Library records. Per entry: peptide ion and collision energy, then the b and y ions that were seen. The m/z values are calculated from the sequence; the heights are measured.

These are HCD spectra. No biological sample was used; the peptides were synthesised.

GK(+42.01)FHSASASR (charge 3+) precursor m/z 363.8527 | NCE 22
175.119 1 y1
210.614 2 y4++
228.134 19 b2
256.634 4 b4++
262.151 5 y2
289.648 1 y6++
300.150 5 b5++
333.188 9 y3
335.669 4 b6++
358.178 28 y7++
375.203 1 b3
379.185 2 b7++
414.704 2 b8++
420.220 25 y4
431.712 100 y8++
491.257 10 y5
512.262 4 b4
516.765 4 y9++
578.289 32 y6
599.294 1 b5
670.331 2 b6

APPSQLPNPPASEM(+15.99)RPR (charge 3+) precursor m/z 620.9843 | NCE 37
169.097 80 b2
175.119 37 y1
266.150 11 b3
272.172 20 y2
353.182 7 b4
528.766 54 y9++
585.788 7 y10++
594.325 11 b6
634.314 85 y11++
690.856 17 y12++
754.886 9 y13++
791.383 7 y6
798.402 48 y14++
846.928 100 y15++
895.454 13 y16++
959.473 9 y8
1056.526 11 y9
1267.621 13 y11

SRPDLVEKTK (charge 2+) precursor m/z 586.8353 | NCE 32
147.113 51 y1
244.140 19 b2
248.160 60 y2
376.255 15 y3
456.220 37 b4
465.269 10 y8++
505.298 17 y4
513.783 43 b9++
569.304 26 b5
668.373 36 b6
717.451 16 y6
797.415 72 b7
925.510 100 b8
929.530 27 y8
1026.558 12 b9

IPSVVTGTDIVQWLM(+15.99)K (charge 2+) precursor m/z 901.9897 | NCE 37
147.113 18 y1
211.144 68 b2
294.148 100 y2
298.176 90 b3
397.245 54 b4
407.232 44 y3
496.313 22 b5
593.312 66 y4
721.370 36 y5
820.439 24 y6
870.457 36 b9
933.523 14 y7
983.541 20 b10
1048.550 10 y8
1082.609 6 b11
1149.597 6 y9
1206.619 24 y10
1210.668 8 b12
1307.666 32 y11
1406.735 12 y12

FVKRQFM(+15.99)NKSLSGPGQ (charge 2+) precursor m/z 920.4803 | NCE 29
147.076 15 y1
204.098 13 y2
247.144 3 b2
301.151 100 y3
358.172 74 y4
445.204 47 y5
531.340 8 b4
558.288 20 y6
598.324 9 b9++
641.840 6 b10++
645.320 14 y7
659.399 7 b5
698.382 17 b11++
733.364 8 y13++
741.898 28 b12++
770.409 29 b13++
773.415 11 y8
797.412 9 y14++
806.467 18 b6
818.935 9 b14++
847.446 45 b15++
887.458 11 y9
953.503 11 b7
1067.546 10 b8
1195.641 21 b9
1282.672 13 b10
1395.757 37 b11
1482.789 19 b12
1539.810 31 b13

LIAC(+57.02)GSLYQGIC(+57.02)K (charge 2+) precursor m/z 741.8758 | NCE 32
147.113 8 y1
227.175 100 b2
298.213 23 b3
307.143 63 y2
420.228 9 y3
458.243 3 b4
477.249 57 y4
593.273 9 y10++
602.297 3 b6
605.308 28 y5
628.792 2 y11++
768.371 46 y6
881.455 17 y7
968.487 17 y8
1025.508 57 y9
1185.539 29 y10
1256.576 62 y11
1369.660 2 y12

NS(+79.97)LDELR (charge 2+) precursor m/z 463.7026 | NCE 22
175.119 13 y1
282.049 20 b2
288.203 25 y2
323.182 2 y5++
417.246 23 y3
510.160 3 b4
532.273 100 y4
639.202 2 b5
645.357 39 y5
812.355 11 y6

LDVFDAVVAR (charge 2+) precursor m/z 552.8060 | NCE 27
175.119 4 y1
229.118 49 b2
246.156 6 y2
328.187 33 b3
345.224 15 y3
389.216 3 y7++
438.751 8 y8++
444.293 17 y4
475.255 2 b4
515.330 30 y5
590.282 3 b5
630.357 76 y6
661.319 2 b6
760.388 2 b7
777.425 100 y7
876.494 39 y8
991.521 21 y9

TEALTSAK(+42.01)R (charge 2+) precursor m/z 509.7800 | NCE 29
175.119 6 y1
231.098 73 b2
302.135 65 b3
302.674 3 y5++
345.224 4 y2
415.219 5 b4
416.262 10 y3
503.294 43 y4
516.266 2 b5
604.341 100 y5
717.425 42 y6
788.462 85 y7
917.505 2 y8

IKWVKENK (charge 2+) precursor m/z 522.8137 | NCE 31
147.113 10 y1
242.186 27 b2
261.156 15 y2
390.198 7 y3
402.224 10 y6++
428.266 10 b3
466.272 47 y7++
518.293 20 y4
527.334 3 b4
617.362 20 y5
784.472 4 b6
803.441 100 y6
898.515 2 b7
931.536 4 y7

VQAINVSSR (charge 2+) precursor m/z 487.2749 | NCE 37
175.119 11 y1
228.134 49 b2
262.151 5 y2
299.171 33 b3
349.183 16 y3
448.251 11 y4
562.294 38 y5
675.378 31 y6
746.416 100 y7
874.474 7 y8

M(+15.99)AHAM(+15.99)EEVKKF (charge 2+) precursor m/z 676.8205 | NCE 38
166.086 2 y1
219.080 10 b2
294.181 100 y2
352.131 2 b6++
356.139 44 b3
416.652 4 b7++
422.276 27 y3
427.176 26 b4
499.255 2 y8++
521.345 6 y4
567.784 12 y9++
574.211 9 b5
594.281 8 b10++
603.303 8 y10++
703.254 13 b6
779.430 4 y6
832.296 35 b7
926.465 4 y7
931.365 21 b8
997.502 8 y8
1059.460 4 b9
1134.561 4 y9